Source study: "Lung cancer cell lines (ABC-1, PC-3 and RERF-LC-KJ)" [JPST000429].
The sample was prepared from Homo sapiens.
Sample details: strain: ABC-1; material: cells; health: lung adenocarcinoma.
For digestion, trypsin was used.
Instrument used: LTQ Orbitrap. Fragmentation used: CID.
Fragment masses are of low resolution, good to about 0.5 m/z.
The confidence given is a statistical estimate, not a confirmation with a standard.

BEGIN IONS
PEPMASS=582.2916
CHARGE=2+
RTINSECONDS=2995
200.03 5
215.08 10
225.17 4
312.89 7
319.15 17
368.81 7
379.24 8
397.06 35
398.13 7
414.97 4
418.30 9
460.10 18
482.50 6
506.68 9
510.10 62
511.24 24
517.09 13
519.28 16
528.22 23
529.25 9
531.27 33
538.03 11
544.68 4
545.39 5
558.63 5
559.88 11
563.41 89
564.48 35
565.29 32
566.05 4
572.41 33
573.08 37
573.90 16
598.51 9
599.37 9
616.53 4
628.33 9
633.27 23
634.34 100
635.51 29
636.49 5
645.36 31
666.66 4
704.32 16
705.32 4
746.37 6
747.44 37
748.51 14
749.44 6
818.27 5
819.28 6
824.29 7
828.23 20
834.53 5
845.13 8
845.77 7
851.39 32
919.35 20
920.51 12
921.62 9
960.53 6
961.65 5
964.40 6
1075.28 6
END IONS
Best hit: AQIFANTVDNA
Estimated confidence: 99%
Molecular formula: C50H78N14O18 | Calculated mass: 1162.5619 Da | Precursor error: +5.8 ppm | Bond coverage: 8 of 10 | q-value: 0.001 | Residues the ladder does not order: A1-Q2, N10-A11
Ion assignments:
- b2, 200.03
- y3, 319.15
- y4, 418.30
- y5, 519.28
- b5, 531.27
- parent-H2O 2+, 573.08
- b6-NH3, 628.33
- y6, 633.27
- b6, 645.36
- y7, 704.32
- y7 M+1, 705.32
- b7, 746.37
- y8, 851.39
- b9, 960.53
- y9, 964.40